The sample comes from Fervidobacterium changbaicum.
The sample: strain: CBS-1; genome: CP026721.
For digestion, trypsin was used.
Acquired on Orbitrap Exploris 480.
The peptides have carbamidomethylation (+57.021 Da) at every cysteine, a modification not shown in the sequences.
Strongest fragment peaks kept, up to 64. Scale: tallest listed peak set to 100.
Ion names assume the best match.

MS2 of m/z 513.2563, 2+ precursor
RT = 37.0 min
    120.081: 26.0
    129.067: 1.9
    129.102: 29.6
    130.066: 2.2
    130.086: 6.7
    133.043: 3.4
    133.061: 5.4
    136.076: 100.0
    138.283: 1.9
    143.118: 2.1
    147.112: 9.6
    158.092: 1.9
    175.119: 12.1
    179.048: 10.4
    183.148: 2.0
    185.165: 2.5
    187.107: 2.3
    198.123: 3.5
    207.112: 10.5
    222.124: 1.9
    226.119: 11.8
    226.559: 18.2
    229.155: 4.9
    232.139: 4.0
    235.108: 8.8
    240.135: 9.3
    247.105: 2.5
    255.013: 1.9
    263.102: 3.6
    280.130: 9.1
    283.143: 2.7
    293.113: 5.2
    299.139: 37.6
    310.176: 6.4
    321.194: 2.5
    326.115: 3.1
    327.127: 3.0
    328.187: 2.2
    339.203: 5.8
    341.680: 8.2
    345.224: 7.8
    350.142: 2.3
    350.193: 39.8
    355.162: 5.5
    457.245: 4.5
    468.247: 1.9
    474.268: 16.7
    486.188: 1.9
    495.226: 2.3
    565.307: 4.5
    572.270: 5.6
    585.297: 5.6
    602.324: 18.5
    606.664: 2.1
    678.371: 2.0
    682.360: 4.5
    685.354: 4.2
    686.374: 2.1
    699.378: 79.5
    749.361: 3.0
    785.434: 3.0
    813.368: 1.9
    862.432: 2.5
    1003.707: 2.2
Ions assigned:
175.119  y1+
232.139  y2+
345.224  y3+
474.268  y4+
602.324  y5+
699.378  y6+
350.193  y6++
862.432  y7+
158.092  y1-NH3+
457.245  y4-NH3+
585.297  y5-NH3+
682.360  y6-NH3+
341.680  y6-NH3++
299.139  a2+
198.123  int PQ-CO
226.119  int PQ
355.162  int PQE
468.247  int PQEL
136.076  Y immonium
Rank 1: YYPQELGR, probability 99%
Precursor error: +0.2 ppm
Backbone bonds with an ion: 7 of 7
Protein: Peroxiredoxin (CBS1_06530, A0AAE5XBZ0)
Location: 138-145
Taxon: Fervidobacterium changbaicum
Neutral mass: 1024.498 Da